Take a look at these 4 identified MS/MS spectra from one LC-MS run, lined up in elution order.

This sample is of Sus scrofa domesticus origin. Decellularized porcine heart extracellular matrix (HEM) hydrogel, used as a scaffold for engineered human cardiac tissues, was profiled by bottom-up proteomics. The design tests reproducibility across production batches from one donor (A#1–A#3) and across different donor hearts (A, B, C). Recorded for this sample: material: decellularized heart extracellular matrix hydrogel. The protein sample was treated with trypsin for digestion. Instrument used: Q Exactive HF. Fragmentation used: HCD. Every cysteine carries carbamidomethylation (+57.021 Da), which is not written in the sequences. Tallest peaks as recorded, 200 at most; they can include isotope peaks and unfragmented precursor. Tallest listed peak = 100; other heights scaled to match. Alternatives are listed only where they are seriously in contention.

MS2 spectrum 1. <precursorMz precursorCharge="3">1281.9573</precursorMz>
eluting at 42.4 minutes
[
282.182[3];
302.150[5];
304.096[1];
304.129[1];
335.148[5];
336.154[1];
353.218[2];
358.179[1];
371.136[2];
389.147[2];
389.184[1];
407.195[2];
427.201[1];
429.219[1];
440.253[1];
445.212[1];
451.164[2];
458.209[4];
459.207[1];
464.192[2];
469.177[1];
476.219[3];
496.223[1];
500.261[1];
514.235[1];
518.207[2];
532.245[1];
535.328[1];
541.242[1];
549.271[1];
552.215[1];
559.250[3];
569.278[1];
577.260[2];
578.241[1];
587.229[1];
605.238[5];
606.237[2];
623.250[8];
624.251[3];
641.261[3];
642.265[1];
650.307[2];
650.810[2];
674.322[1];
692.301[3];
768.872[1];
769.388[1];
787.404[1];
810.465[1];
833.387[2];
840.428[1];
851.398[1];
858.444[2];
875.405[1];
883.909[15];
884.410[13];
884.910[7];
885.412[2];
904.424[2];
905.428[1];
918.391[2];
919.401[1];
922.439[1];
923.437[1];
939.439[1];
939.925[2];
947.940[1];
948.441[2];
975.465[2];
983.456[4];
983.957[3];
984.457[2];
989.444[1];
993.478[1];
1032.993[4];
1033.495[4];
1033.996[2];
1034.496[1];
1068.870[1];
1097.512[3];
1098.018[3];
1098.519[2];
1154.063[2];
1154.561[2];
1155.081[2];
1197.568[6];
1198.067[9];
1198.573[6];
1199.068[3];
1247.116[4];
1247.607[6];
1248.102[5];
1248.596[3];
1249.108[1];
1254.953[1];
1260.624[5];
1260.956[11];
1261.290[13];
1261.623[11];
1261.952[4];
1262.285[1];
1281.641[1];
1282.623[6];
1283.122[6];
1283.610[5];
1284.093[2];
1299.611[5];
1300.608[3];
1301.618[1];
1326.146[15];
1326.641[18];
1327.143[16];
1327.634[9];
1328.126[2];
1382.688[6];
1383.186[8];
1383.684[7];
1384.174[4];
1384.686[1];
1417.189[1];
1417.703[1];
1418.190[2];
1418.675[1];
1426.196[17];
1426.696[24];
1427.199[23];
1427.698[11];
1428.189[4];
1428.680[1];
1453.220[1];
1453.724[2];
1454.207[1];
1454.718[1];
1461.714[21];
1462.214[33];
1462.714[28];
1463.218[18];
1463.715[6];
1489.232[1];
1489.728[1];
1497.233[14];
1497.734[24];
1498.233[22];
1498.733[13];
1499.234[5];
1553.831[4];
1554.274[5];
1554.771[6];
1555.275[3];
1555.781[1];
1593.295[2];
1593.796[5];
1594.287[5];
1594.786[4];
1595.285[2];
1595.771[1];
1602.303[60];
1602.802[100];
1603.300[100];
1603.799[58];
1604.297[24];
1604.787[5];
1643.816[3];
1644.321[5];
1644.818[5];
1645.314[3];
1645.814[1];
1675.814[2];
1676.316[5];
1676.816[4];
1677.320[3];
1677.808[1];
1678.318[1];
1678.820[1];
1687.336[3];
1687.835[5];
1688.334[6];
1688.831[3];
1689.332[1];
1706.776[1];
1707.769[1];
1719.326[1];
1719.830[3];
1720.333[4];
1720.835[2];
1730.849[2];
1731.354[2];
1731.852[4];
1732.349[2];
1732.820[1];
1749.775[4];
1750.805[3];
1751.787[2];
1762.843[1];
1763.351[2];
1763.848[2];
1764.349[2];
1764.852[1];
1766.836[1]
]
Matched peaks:
m/z 335.148: y2
m/z 464.192: y3
m/z 692.301: y5
m/z 918.391: y7
m/z 989.444: y8
m/z 1299.611: y11
m/z 650.307: y11++
m/z 1766.836: y16
m/z 883.909: y16++
m/z 947.940: y17++
m/z 983.456: y18++
m/z 1032.993: y19++
m/z 1097.512: y20++
m/z 1154.063: y21++
m/z 1197.568: y22++
m/z 1247.116: y23++
m/z 1326.146: y25++
m/z 1382.688: y26++
m/z 1426.196: y27++
m/z 1461.714: y28++
m/z 1497.233: y29++
m/z 1602.303: y31++
m/z 1675.814: y32++
m/z 1719.326: y33++
m/z 1762.843: y34++
m/z 407.195: b4
m/z 641.261: b6
m/z 851.398: b8
m/z 922.439: b9
m/z 993.478: b10
m/z 1749.775: y16-NH3
m/z 875.405: y16-NH3++
m/z 939.439: y17-NH3++
m/z 1417.189: y27-H2O++
m/z 1453.220: y28-NH3++
m/z 1593.295: y31-H2O++
m/z 1593.796: y31-NH3++
m/z 1643.816: y32-CH4SO++
m/z 1687.336: y33-CH4SO++
m/z 1730.849: y34-CH4SO++
m/z 302.150: b3-H2O
m/z 389.184: b4-H2O
m/z 476.219: b5-H2O
m/z 577.260: b6-CH4SO
m/z 623.250: b6-H2O
m/z 833.387: b8-H2O
m/z 904.424: b9-H2O
m/z 975.465: b10-H2O
m/z 1260.624: prec-CH4SO+++
m/z 282.182: int. PLA
m/z 336.154: int. TFS
m/z 353.218: int. PLAA
m/z 358.179: int. M[Oxidation]PL
m/z 429.219: int. M[Oxidation]PLA
m/z 440.253: int. PLAAS
m/z 445.212: int. SM[Oxidation]PL
m/z 469.177: int. FSSM[Oxidation]
m/z 624.251: b6-H2O 13C
m/z 642.265: b6 13C
m/z 650.810: y11++ 13C
m/z 884.410: y16++ 13C
m/z 884.910: y16++ 13C2
m/z 885.412: y16++ 13C3
m/z 905.428: b9-H2O 13C
m/z 919.401: y7 13C
m/z 923.437: b9 13C
m/z 948.441: y17++ 13C
m/z 983.957: y18++ 13C
m/z 984.457: y18++ 13C2
m/z 1033.495: y19++ 13C
m/z 1033.996: y19++ 13C2
m/z 1034.496: y19++ 13C3
m/z 1098.018: y20++ 13C
m/z 1098.519: y20++ 13C2
m/z 1154.561: y21++ 13C
m/z 1198.067: y22++ 13C
m/z 1198.573: y22++ 13C2
m/z 1199.068: y22++ 13C3
m/z 1247.607: y23++ 13C
m/z 1248.102: y23++ 13C2
m/z 1248.596: y23++ 13C3
m/z 1260.956: prec-CH4SO+++ 13C
m/z 1261.290: prec-CH4SO+++ 13C2
m/z 1261.623: prec-CH4SO+++ 13C3
m/z 1300.608: y11 13C
m/z 1301.618: y11 13C2
m/z 1326.641: y25++ 13C
m/z 1327.143: y25++ 13C2
m/z 1327.634: y25++ 13C3
m/z 1383.186: y26++ 13C
m/z 1383.684: y26++ 13C2
m/z 1384.174: y26++ 13C3
m/z 1417.703: y27-H2O++ 13C
m/z 1426.696: y27++ 13C
m/z 1427.199: y27++ 13C2
m/z 1427.698: y27++ 13C3
m/z 1453.724: y28-NH3++ 13C
m/z 1462.214: y28++ 13C
m/z 1462.714: y28++ 13C2
m/z 1463.218: y28++ 13C3
m/z 1497.734: y29++ 13C
m/z 1498.233: y29++ 13C2
m/z 1498.733: y29++ 13C3
m/z 1594.287: y31-NH3++ 13C
m/z 1594.786: y31-NH3++ 13C2
m/z 1595.285: y31-NH3++ 13C3
m/z 1602.802: y31++ 13C
m/z 1603.300: y31++ 13C2
m/z 1603.799: y31++ 13C3
m/z 1644.321: y32-CH4SO++ 13C
m/z 1644.818: y32-CH4SO++ 13C2
m/z 1645.314: y32-CH4SO++ 13C3
m/z 1676.316: y32++ 13C
m/z 1676.816: y32++ 13C2
m/z 1677.320: y32++ 13C3
m/z 1687.835: y33-CH4SO++ 13C
m/z 1688.334: y33-CH4SO++ 13C2
m/z 1688.831: y33-CH4SO++ 13C3
m/z 1719.830: y33++ 13C
m/z 1720.333: y33++ 13C2
m/z 1720.835: y33++ 13C3
m/z 1731.354: y34-CH4SO++ 13C
m/z 1731.852: y34-CH4SO++ 13C2
m/z 1732.349: y34-CH4SO++ 13C3
m/z 1763.351: y34++ 13C
m/z 1763.848: y34++ 13C2
m/z 1764.349: y34++ 13C3
Rank 1: ATFSSM[Oxidation]PLAASISAVSLEVAQPGPSEGPRAPEVEECR
Certainty: 99%
Modified residues: oxidation on M6; Share of listed intensity explained: 85%; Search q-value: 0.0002

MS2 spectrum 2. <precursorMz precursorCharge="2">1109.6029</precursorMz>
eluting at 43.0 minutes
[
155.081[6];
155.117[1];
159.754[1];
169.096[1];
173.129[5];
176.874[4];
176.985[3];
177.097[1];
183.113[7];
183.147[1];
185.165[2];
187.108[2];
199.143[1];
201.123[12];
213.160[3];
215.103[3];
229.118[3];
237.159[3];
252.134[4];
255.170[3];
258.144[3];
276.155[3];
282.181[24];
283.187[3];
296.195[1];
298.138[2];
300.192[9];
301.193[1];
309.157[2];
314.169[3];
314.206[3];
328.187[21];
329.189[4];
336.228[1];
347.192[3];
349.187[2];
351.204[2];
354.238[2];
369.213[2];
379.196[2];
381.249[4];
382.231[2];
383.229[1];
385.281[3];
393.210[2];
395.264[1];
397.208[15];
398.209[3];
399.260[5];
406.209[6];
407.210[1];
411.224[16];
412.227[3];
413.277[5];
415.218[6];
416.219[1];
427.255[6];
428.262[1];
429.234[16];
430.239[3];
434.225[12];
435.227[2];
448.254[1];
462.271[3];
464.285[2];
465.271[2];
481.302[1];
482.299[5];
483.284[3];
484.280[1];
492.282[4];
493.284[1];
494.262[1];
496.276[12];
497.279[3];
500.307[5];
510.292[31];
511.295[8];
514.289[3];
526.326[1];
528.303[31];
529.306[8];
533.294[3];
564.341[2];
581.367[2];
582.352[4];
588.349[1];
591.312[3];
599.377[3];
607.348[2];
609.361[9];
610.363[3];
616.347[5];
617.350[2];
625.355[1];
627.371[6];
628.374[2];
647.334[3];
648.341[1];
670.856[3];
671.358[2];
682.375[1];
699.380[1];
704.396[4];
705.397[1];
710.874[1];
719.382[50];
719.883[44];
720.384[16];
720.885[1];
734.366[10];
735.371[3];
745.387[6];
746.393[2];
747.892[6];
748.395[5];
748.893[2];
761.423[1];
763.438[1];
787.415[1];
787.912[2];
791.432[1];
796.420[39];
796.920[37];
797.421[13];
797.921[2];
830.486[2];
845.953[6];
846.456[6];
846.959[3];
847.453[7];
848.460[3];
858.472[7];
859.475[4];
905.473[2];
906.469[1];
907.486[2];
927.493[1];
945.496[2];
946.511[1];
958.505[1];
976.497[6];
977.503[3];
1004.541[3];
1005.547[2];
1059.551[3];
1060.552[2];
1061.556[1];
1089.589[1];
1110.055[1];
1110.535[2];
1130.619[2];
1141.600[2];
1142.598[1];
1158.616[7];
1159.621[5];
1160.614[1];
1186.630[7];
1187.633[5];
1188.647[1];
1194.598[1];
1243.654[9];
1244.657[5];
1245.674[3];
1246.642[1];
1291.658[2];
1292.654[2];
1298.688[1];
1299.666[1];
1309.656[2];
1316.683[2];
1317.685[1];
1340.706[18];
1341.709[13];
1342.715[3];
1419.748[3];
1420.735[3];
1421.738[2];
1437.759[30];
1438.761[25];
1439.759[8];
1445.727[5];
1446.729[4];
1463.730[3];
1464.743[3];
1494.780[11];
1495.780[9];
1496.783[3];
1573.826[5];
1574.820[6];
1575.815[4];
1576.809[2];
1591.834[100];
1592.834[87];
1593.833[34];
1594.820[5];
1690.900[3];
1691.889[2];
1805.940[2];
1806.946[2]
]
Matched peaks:
m/z 276.155: y2
m/z 347.192: y3
m/z 434.225: y4
m/z 533.294: y5
m/z 647.334: y6
m/z 734.366: y7
m/z 847.453: y8
m/z 976.497: y9
m/z 1186.630: y11
m/z 1243.654: y12
m/z 1340.706: y13
m/z 670.856: y13++
m/z 1437.759: y14
m/z 719.382: y14++
m/z 1494.780: y15
m/z 747.892: y15++
m/z 1591.834: y16
m/z 796.420: y16++
m/z 1690.900: y17
m/z 845.953: y17++
m/z 1805.940: y18
m/z 201.123: b2
m/z 300.192: b3
m/z 413.277: b4
m/z 528.303: b5
m/z 627.371: b6
m/z 258.144: y2-H2O
m/z 1419.748: y14-H2O
m/z 1420.735: y14-NH3
m/z 710.874: y14-NH3++
m/z 1573.826: y16-H2O
m/z 1574.820: y16-NH3
m/z 787.415: y16-H2O++
m/z 787.912: y16-NH3++
m/z 183.113: b2-H2O
m/z 282.181: b3-H2O
m/z 395.264: b4-H2O
m/z 510.292: b5-H2O
m/z 609.361: b6-H2O
m/z 763.438: b8-H2O
m/z 173.129: a2
m/z 385.281: a4
m/z 500.307: a5
m/z 599.377: a6
m/z 155.081: int. PG
m/z 169.096: int. VS-H2O
m/z 185.165: int. VL-CO
m/z 187.108: int. VS
m/z 213.160: int. VL
m/z 215.103: int. DV
m/z 229.118: int. LD
m/z 252.134: int. PGP
m/z 296.195: int. TVL-H2O
m/z 309.157: int. GPPG
m/z 314.206: int. TVL
m/z 328.187: int. VLD
m/z 349.187: int. PGPP
m/z 351.204: int. VPGP
m/z 397.208: int. GPIE
m/z 406.209: int. PGPPG
m/z 427.255: int. VLDV
m/z 429.234: int. TVLD
m/z 462.271: int. PPGPI
m/z 494.262: int. PGPIE
m/z 591.312: int. PPGPIE
m/z 607.348: int. PGPIEI
m/z 283.187: b3-H2O 13C
m/z 301.193: b3 13C
m/z 329.189: int. VLD 13C
m/z 398.209: int. GPIE 13C
m/z 407.210: int. PGPPG 13C
m/z 428.262: int. VLDV 13C
m/z 430.239: int. TVLD 13C
m/z 435.227: y4 13C
m/z 511.295: b5-H2O 13C
m/z 529.306: b5 13C
m/z 610.363: b6-H2O 13C
m/z 628.374: b6 13C
m/z 648.341: y6 13C
m/z 671.358: y13++ 13C
m/z 719.883: y14++ 13C
m/z 720.384: y14++ 13C2
m/z 720.885: y14++ 13C3
m/z 735.371: y7 13C
m/z 748.395: y15++ 13C
m/z 748.893: y15++ 13C2
m/z 796.920: y16++ 13C
m/z 797.421: y16++ 13C2
m/z 797.921: y16++ 13C3
m/z 846.456: y17++ 13C
m/z 846.959: y17++ 13C2
m/z 848.460: y8 13C
m/z 977.503: y9 13C
m/z 1187.633: y11 13C
m/z 1244.657: y12 13C
m/z 1341.709: y13 13C
m/z 1342.715: y13 13C2
m/z 1421.738: y14-NH3 13C
m/z 1438.761: y14 13C
m/z 1439.759: y14 13C2
m/z 1495.780: y15 13C
m/z 1496.783: y15 13C2
m/z 1575.815: y16-NH3 13C
m/z 1576.809: y16-NH3 13C2
m/z 1592.834: y16 13C
m/z 1593.833: y16 13C2
m/z 1691.889: y17 13C
m/z 1806.946: y18 13C
Rank 1: VTVLDVPGPPGPIEISNVSAEK
Certainty: 99%
Modified residues: none; Share of listed intensity explained: 80%; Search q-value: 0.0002

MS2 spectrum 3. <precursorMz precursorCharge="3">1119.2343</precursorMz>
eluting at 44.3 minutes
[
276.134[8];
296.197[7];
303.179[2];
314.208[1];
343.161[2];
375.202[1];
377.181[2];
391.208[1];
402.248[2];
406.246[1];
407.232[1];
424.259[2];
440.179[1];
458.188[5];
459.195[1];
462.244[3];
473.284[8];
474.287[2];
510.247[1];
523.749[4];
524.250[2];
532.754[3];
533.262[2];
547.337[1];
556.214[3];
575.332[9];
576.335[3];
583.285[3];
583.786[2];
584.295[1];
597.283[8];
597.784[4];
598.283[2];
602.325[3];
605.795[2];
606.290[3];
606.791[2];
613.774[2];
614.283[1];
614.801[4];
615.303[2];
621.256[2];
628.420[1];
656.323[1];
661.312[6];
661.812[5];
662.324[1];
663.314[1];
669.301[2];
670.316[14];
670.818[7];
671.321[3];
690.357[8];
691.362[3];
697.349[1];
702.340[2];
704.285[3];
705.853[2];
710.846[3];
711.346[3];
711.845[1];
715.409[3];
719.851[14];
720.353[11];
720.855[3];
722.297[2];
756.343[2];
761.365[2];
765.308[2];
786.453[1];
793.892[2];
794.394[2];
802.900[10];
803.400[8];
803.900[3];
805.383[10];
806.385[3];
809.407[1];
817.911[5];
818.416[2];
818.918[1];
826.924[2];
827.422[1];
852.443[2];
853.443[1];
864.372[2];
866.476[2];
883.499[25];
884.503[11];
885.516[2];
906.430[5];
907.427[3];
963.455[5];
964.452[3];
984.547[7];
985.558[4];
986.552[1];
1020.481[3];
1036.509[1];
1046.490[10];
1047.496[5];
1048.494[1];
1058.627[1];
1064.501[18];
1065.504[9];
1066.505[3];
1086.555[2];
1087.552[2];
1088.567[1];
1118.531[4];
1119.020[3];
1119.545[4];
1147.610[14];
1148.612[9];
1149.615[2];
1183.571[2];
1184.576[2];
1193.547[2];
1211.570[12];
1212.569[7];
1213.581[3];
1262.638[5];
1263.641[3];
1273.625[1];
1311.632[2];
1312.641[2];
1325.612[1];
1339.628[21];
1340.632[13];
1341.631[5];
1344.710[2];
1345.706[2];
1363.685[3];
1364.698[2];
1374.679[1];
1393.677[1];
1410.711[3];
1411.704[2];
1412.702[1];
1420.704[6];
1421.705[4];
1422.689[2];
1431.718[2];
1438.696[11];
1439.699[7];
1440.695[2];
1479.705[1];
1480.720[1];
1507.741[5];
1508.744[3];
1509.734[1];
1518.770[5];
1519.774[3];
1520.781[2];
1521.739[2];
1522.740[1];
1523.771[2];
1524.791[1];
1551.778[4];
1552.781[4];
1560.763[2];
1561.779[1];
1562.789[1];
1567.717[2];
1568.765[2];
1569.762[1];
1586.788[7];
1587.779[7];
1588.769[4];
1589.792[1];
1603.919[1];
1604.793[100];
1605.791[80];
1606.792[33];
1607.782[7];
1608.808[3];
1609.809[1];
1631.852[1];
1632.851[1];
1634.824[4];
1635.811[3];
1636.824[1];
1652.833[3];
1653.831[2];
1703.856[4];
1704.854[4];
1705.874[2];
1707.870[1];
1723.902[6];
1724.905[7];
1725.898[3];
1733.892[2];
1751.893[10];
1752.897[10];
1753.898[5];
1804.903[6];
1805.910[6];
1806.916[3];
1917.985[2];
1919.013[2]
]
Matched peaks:
m/z 303.179: y2
m/z 473.284: y4
m/z 602.325: y5
m/z 715.409: y6
m/z 786.453: y7
m/z 883.499: y8
m/z 984.547: y9
m/z 1147.610: y10
m/z 1262.638: y11
m/z 1363.685: y12
m/z 1420.704: y13
m/z 1507.741: y14
m/z 1604.793: y15
m/z 802.900: y15++
m/z 1703.856: y16
m/z 1804.903: y17
m/z 1917.985: y18
m/z 391.208: b3
m/z 462.244: b4
m/z 575.332: b5
m/z 690.357: b6
m/z 805.383: b7
m/z 906.430: b8
m/z 963.455: b9
m/z 1064.501: b10
m/z 532.754: b10++
m/z 1211.570: b11
m/z 606.290: b11++
m/z 1339.628: b12
m/z 670.316: b12++
m/z 1438.696: b13
m/z 719.851: b13++
m/z 1551.778: b14
m/z 1652.833: b15
m/z 826.924: b15++
m/z 1751.893: b16
m/z 866.476: y8-NH3
m/z 702.340: y13-NH3++
m/z 1586.788: y15-H2O
m/z 793.892: y15-H2O++
m/z 1046.490: b10-H2O
m/z 523.749: b10-H2O++
m/z 597.283: b11-H2O++
m/z 661.312: b12-H2O++
m/z 1634.824: b15-H2O
m/z 817.911: b15-H2O++
m/z 1733.892: b16-H2O
m/z 547.337: a5
m/z 1036.509: a10
m/z 1183.571: a11
m/z 1311.632: a12
m/z 1723.902: a16
m/z 276.134: int. FQ
m/z 296.197: int. VIT-H2O
m/z 314.208: int. VIT
m/z 343.161: int. PSGT
m/z 375.202: int. FQV
m/z 377.181: int. TFQ
m/z 458.188: int. PSGTD
m/z 459.195: int. PSGTD 13C
m/z 474.287: y4 13C
m/z 524.250: b10-H2O++ 13C
m/z 576.335: b5 13C
m/z 597.784: b11-H2O++ 13C
m/z 598.283: b11-H2O++ 13C2
m/z 606.791: b11++ 13C
m/z 661.812: b12-H2O++ 13C
m/z 670.818: b12++ 13C
m/z 671.321: b12++ 13C2
m/z 691.362: b6 13C
m/z 720.353: b13++ 13C
m/z 720.855: b13++ 13C2
m/z 794.394: y15-H2O++ 13C
m/z 803.400: y15++ 13C
m/z 803.900: y15++ 13C2
m/z 806.385: b7 13C
m/z 818.416: b15-H2O++ 13C
m/z 818.918: b15-H2O++ 13C2
m/z 827.422: b15++ 13C
m/z 884.503: y8 13C
m/z 907.427: b8 13C
m/z 964.452: b9 13C
m/z 985.558: y9 13C
m/z 1047.496: b10-H2O 13C
m/z 1048.494: b10-H2O 13C2
m/z 1065.504: b10 13C
m/z 1066.505: b10 13C2
m/z 1148.612: y10 13C
m/z 1149.615: y10 13C2
m/z 1184.576: a11 13C
m/z 1212.569: b11 13C
m/z 1213.581: b11 13C2
m/z 1263.641: y11 13C
m/z 1312.641: a12 13C
m/z 1340.632: b12 13C
m/z 1341.631: b12 13C2
m/z 1364.698: y12 13C
m/z 1421.705: y13 13C
m/z 1439.699: b13 13C
m/z 1440.695: b13 13C2
m/z 1508.744: y14 13C
m/z 1509.734: y14 13C2
m/z 1552.781: b14 13C
m/z 1587.779: y15-H2O 13C
m/z 1588.769: y15-H2O 13C2
m/z 1605.791: y15 13C
m/z 1606.792: y15 13C2
m/z 1607.782: y15 13C3
m/z 1653.831: b15 13C
m/z 1704.854: y16 13C
m/z 1724.905: a16 13C
m/z 1725.898: a16 13C2
m/z 1752.897: b16 13C
m/z 1753.898: b16 13C2
m/z 1805.910: y17 13C
m/z 1806.916: y17 13C2
Rank 1: RSFAIDDTGTFQVITVPSGTDYTPALEGLQR
Certainty: 99%
Modified residues: none; Share of listed intensity explained: 83%; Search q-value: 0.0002

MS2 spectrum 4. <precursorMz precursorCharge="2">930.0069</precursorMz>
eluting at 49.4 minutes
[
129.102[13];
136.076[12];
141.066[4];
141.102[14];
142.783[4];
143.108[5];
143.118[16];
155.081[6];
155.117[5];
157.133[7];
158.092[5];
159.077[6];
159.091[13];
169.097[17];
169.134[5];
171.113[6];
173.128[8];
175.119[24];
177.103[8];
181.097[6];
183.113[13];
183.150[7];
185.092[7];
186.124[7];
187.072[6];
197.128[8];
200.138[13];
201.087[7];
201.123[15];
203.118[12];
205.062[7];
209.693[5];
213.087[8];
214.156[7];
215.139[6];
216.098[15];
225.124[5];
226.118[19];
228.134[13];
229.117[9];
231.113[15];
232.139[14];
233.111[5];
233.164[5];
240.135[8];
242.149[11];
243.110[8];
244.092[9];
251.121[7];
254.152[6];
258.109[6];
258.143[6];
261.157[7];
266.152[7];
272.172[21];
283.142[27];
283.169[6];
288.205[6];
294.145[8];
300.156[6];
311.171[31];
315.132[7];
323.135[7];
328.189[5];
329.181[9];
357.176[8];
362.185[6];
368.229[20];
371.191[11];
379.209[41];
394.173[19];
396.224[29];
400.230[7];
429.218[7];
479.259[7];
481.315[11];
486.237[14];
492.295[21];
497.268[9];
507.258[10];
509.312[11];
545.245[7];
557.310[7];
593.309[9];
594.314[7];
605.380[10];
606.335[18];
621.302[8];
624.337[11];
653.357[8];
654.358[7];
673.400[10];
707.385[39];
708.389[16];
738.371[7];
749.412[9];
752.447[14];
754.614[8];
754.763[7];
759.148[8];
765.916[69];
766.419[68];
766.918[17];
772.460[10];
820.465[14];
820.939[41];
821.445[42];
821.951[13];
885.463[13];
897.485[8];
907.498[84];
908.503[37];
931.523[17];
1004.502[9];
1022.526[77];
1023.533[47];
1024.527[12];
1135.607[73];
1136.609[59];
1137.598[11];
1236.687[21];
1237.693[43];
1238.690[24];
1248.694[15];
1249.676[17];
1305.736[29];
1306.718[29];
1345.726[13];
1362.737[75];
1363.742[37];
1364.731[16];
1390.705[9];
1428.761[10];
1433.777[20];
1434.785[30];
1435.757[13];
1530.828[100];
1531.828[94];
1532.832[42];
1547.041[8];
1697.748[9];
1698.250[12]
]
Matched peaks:
m/z 175.119: y1
m/z 232.139: y2
m/z 379.209: y3
m/z 492.295: y4
m/z 606.335: y5
m/z 707.385: y6
m/z 820.465: y7
m/z 907.498: y8
m/z 1022.526: y9
m/z 1135.607: y10
m/z 1248.694: y11
m/z 653.357: y12++
m/z 1362.737: y13
m/z 1433.777: y14
m/z 1530.828: y15
m/z 765.916: y15++
m/z 201.123: b2
m/z 329.181: b3
m/z 497.268: b5
m/z 158.092: y1-NH3
m/z 362.185: y3-NH3
m/z 820.939: y16-H2O++
m/z 183.113: b2-H2O
m/z 311.171: b3-H2O
m/z 479.259: b5-H2O
m/z 593.309: b7-H2O
m/z 173.128: a2
m/z 141.102: int. PA-CO
m/z 143.118: int. GL-CO
m/z 169.097: int. PA
m/z 171.113: int. GL
m/z 197.128: int. IT-H2O
m/z 200.138: int. NI-CO
m/z 215.139: int. IT
m/z 216.098: int. SQ
m/z 226.118: int. QP
m/z 228.134: int. NI
m/z 229.117: int. LD
m/z 233.164: int. IF-CO
m/z 261.157: int. IF
m/z 283.142: int. PAGG
m/z 396.224: int. PAGGL
m/z 594.314: b7-H2O 13C
m/z 708.389: y6 13C
m/z 766.419: y15++ 13C
m/z 766.918: y15++ 13C2
m/z 821.445: y16-H2O++ 13C
m/z 821.951: y16-H2O++ 13C2
m/z 908.503: y8 13C
m/z 1023.533: y9 13C
m/z 1136.609: y10 13C
m/z 1363.742: y13 13C
m/z 1434.785: y14 13C
m/z 1531.828: y15 13C
m/z 1532.832: y15 13C2
Rank 1: LSQPAGGLLDSITNIFGR
Certainty: 99%
Modified residues: none; Share of listed intensity explained: 64%; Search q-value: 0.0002